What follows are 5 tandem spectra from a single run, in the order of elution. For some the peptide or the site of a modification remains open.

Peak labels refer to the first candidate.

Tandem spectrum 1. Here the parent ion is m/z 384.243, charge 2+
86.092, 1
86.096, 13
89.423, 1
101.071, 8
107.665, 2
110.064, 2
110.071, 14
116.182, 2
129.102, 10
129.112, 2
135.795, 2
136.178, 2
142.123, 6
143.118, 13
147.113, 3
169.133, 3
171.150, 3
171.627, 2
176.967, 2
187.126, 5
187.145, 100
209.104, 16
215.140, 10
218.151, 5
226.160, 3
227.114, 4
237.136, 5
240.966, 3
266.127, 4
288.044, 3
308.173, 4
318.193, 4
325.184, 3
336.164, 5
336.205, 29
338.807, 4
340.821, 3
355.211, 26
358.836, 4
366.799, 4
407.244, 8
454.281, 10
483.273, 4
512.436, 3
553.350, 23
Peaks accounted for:
147.113 y1 +K
218.151 y2 +A
355.211 y3 +H
454.281 y4 +V
553.350 y5 +V
215.140 b2 +TI
129.102 y1-H2O
187.145 a2
209.104 int(HA)
237.136 int(VH)
308.173 int(VHA)
336.205 int(VVH)
407.244 int(VVHA)
86.096 imm(L/I)
110.071 imm(H)
Candidate: TIVVHAK [70%]

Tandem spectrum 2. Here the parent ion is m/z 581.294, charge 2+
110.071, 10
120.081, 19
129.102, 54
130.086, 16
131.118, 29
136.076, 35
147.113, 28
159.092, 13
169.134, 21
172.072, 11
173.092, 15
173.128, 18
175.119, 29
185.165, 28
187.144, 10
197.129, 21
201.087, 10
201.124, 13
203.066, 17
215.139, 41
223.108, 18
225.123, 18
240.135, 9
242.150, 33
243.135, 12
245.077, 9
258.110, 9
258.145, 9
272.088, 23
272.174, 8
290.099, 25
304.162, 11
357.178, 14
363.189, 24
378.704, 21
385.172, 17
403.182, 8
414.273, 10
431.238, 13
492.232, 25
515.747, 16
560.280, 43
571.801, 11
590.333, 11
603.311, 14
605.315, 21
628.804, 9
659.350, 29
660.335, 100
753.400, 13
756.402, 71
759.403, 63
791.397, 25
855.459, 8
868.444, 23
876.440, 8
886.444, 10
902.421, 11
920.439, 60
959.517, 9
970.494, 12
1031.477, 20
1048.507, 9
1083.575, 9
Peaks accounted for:
147.113 y1 +K
363.189 y3 +SE
492.232 y4 +E
605.315 y5 +I
791.397 y6 +W
920.439 y7 +E
1048.507 y8 +Q
242.150 b2 +LQ
886.444 b7
129.102 y1-H2O
130.086 y1-NH3
258.145 y2-H2O
902.421 y7-H2O
1031.477 y8-NH3
515.747 y8-H2O^2
225.123 b2-NH3
159.092 imm(W)
Candidate: LQEWIESEK [99%]
Calculated monoisotopic mass: 1160.5714 Da; Bonds covered: 8 of 8; Order taken from the database: none

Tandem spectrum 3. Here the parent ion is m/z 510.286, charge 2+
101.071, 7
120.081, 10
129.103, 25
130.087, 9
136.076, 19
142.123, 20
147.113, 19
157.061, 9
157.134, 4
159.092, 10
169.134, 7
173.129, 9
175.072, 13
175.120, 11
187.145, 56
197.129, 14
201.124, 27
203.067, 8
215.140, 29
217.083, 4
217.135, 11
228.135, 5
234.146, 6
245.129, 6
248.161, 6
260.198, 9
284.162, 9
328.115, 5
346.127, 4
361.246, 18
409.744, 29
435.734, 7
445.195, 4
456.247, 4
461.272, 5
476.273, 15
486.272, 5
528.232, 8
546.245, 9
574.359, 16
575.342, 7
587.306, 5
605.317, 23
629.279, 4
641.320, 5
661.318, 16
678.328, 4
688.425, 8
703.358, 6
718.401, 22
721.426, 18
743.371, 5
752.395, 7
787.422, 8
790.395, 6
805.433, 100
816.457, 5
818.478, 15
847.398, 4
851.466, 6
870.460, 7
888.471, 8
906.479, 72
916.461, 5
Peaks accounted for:
147.113 y1 +K
248.161 y2 +T
361.246 y3 +I
476.273 y4 +D
605.317 y5 +E
718.401 y6 +I
805.433 y7 +S
215.140 b2 +TL
129.103 y1-H2O
130.087 y1-NH3
587.306 y5-H2O
787.422 y7-H2O
197.129 b2-H2O
284.162 b3-H2O
641.320 b6-H2O
187.145 a2
445.195 int(SIED)
Candidate: TLSIEDITK [98%]
Calculated monoisotopic mass: 1018.5546 Da; Bonds covered: 7 of 8; Order taken from the database: T1-L2

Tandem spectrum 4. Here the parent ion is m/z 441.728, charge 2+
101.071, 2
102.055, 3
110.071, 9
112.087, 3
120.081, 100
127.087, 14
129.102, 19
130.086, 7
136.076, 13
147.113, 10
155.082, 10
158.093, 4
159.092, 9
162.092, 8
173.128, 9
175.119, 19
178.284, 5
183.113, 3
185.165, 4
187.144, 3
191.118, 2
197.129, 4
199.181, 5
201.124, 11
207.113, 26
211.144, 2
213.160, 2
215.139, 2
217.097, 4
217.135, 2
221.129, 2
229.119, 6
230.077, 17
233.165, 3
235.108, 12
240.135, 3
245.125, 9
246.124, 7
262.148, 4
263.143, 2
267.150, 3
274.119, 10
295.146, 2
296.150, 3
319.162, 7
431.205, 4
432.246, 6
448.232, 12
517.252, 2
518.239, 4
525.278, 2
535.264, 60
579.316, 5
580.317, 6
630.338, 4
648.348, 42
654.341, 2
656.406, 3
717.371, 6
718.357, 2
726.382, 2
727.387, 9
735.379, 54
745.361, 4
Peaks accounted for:
175.119 y1 +R
262.148 y2 +S
448.232 y3 +W
535.264 y4 +S
648.348 y5 +I
735.379 y6 +S
235.108 b2 +FS
158.093 y1-NH3
245.125 y2-NH3
431.205 y3-NH3
517.252 y4-H2O
518.239 y4-NH3
630.338 y5-H2O
717.371 y6-H2O
718.357 y6-NH3
217.097 b2-H2O
207.113 a2
173.128 int(SI-CO)
183.113 int(SI-H2O)
201.124 int(SI)
246.124 int(SW-CO)
274.119 int(SW)
112.087 imm(R-NH3)
120.081 imm(F)
159.092 imm(W)
Candidate: FSISWSR [95%]
Calculated monoisotopic mass: 881.4396 Da; Bonds covered: 6 of 6; Order taken from the database: none

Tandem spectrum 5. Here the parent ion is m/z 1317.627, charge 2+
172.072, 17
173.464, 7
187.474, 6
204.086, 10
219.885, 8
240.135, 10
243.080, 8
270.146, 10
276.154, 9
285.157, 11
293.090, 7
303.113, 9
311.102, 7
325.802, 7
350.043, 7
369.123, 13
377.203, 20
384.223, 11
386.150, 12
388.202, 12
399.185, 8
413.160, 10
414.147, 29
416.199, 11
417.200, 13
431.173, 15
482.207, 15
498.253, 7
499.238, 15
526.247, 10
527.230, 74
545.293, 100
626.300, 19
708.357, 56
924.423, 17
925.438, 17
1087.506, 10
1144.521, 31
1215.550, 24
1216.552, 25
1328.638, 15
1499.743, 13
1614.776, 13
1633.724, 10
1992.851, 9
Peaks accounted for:
276.154 y2 +EK
377.203 y3 +T
545.293 y5 +PA
708.357 y6 +Y
924.423 y8 +TD
1087.506 y9 +Y
1144.521 y10 +G
1215.550 y11 +A
1328.638 y12 +I
431.173 b4
243.080 b2-NH3
413.160 b4-H2O
414.147 b4-NH3
526.247 b5-H2O
527.230 b5-NH3
626.300 b6-NH3
172.072 int(GN)
270.146 int(PAT)
285.157 int(GNI)
303.113 int(MGN)
384.223 int(GNIV)
399.185 int(PATE)
416.199 int(MGNI)
1216.552 y11+i
Candidate: QMGNIVSQYDGLIAGYTDYPATEK [90%]
Calculated monoisotopic mass: 2633.2319 Da; Bonds covered: 10 of 23; Order taken from the database: Q1-N4, I5-L12, T17-D18, P20-A21, E23-K24

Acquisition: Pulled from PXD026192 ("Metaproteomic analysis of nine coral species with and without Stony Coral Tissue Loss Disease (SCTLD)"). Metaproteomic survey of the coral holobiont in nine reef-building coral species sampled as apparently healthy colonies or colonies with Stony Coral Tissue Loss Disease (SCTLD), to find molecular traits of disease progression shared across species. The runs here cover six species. Sample details: organism: Pseudodiploria clivosa; material: coral nubbin (tissue with skeleton). Peptides were produced with trypsin as the protease. Spectra were acquired on Orbitrap Fusion Lumos.